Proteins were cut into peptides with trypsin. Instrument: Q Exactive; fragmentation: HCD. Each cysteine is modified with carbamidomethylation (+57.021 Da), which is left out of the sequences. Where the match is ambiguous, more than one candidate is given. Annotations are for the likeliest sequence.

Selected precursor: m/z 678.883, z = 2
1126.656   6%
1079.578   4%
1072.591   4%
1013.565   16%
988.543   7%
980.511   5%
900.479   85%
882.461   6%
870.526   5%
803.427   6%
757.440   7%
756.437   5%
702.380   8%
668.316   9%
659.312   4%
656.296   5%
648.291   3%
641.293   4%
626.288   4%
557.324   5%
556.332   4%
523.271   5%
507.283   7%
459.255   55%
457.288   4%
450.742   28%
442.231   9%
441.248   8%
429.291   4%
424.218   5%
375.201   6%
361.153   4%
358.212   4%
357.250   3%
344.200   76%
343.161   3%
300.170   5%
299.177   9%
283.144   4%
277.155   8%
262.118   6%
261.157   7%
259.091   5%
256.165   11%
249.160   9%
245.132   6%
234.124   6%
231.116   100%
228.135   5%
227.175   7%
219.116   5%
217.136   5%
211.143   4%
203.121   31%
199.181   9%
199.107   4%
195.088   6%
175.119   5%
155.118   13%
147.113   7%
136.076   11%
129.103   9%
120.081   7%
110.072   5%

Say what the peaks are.
b2 = 231.116, y9 = 900.479, b3 = 344.200, y4 = 459.255, a2 = 203.121, y9++ = 450.742, y10 = 1013.565, y4-NH3 = 442.231, y1-H2O = 129.103, internal IL-CO = 199.181, y7 = 702.380, y4-H2O = 441.248, y1 = 147.113, y10++ = 507.283, y2 = 261.157, internal IL = 227.175, y8 = 803.427, y9-H2O = 882.461, y11 = 1126.656, internal MI = 245.132, internal MI-CO = 217.136, b4 = 457.288, internal LP = 211.143, internal PT = 199.107, a4 = 429.291, internal PTGS = 343.161

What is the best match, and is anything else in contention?
  VMILPTGSVPTNK	firm, 99%

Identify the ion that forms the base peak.
m/z 231.116 is labelled b2, which refers to the first 2 residues (VM), charge 1+.

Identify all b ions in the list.
b2, b3 and b4.

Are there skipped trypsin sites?
None were missed.

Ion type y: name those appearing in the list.
y1, y2, y4, y7, y8, y9, y10 and y11.